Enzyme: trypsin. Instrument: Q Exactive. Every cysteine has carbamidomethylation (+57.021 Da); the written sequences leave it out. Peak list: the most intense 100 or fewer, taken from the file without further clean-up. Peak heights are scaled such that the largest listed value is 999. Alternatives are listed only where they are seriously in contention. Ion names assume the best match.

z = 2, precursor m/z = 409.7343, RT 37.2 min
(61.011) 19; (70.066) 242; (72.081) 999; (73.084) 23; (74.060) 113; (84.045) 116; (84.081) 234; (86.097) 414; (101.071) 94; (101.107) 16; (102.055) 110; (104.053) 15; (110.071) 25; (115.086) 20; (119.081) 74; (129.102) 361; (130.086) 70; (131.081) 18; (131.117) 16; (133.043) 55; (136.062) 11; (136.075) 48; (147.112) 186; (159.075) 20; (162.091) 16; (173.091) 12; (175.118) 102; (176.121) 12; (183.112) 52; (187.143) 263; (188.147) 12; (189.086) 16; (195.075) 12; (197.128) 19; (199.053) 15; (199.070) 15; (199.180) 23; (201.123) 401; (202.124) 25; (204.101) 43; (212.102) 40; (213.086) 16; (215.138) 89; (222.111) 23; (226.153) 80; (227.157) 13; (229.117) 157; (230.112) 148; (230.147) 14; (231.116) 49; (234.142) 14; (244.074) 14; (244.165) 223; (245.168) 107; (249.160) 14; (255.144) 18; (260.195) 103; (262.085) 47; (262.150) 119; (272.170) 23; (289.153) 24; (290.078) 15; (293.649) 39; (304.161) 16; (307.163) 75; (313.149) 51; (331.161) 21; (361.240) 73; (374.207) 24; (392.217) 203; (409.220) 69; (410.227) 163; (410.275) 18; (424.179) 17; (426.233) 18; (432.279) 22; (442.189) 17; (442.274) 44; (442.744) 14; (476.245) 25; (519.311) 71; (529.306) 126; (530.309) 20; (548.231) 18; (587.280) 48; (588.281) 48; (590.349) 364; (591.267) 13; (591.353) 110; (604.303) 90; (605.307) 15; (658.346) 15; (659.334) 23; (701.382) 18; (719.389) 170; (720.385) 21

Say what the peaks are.
72.081 = immonium V; 73.084 = immonium V 13C; 74.060 = immonium T; 84.045 = immonium E-H2O; 84.081 = immonium K-NH3; 86.097 = immonium L/I; 101.107 = immonium K; 102.055 = immonium E; 129.102 = y1-H2O; 130.086 = y1-NH3; 131.081 = int. AS-CO; 147.112 = y1; 159.075 = int. AS; 173.091 = int. AT; 187.143 = int. TL-CO; 188.147 = int. TL-CO 13C; 197.128 = int. TL-H2O; 201.123 = a2; 202.124 = a2 13C; 212.102 = int. ASA-H2O; 215.138 = int. TL; 229.117 = b2; 230.112 = int. ASA; 231.116 = int. ASA 13C; 260.195 = y2; 331.161 = int. ASAT; 361.240 = y3; 432.279 = y4; 519.311 = y5; 590.349 = y6; 591.353 = y6 13C; 701.382 = y7-H2O; 719.389 = y7

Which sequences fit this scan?
VEASATLK (99%)

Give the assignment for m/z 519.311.
You are looking at y5 at m/z 519.311, which corresponds to the last 5 residues (SATLK), charge 1+.

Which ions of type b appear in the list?
b2.

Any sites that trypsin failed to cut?
No, none.